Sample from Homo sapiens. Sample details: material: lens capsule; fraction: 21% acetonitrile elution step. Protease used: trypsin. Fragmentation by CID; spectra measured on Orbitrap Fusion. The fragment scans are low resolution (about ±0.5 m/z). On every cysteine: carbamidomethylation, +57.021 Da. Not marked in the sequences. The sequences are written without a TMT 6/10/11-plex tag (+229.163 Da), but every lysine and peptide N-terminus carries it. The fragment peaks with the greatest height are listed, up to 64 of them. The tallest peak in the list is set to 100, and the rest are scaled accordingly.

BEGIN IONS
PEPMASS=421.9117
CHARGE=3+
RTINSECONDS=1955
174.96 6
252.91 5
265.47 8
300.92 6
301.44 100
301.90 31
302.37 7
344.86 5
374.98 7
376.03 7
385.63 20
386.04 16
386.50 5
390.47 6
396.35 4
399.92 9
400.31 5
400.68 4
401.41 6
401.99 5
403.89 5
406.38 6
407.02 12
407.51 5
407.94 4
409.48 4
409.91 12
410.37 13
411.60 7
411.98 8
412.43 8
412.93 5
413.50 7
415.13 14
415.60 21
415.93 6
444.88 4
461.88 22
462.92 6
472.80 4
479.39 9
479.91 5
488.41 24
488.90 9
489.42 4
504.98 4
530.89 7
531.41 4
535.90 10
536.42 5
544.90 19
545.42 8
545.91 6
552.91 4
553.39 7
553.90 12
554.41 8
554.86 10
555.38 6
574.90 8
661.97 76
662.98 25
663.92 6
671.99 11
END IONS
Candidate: RTDSLSSLR
Confidence: fairly confident, 95%
Alternatives: none close
Calculated monoisotopic mass: 1262.7146 Da
Precursor error: -1.0 ppm
Explained intensity: 42%
Cleavages seen: 6 of 8
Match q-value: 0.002
Source protein: Beta-crystallin B2 (CRYBB2, P43320)
Position in protein: 90-98
Organism: Homo sapiens
Fragment annotation: 301.44 -> b3^2 | 661.97 -> y6 | 662.98 -> y6 iso1 | 488.41 -> b7^2 | 461.88 -> y4 | 544.90 -> b8^2 | 386.04 -> b1 | 374.98 -> y3 | 462.92 -> y4 iso1 | 174.96 -> y1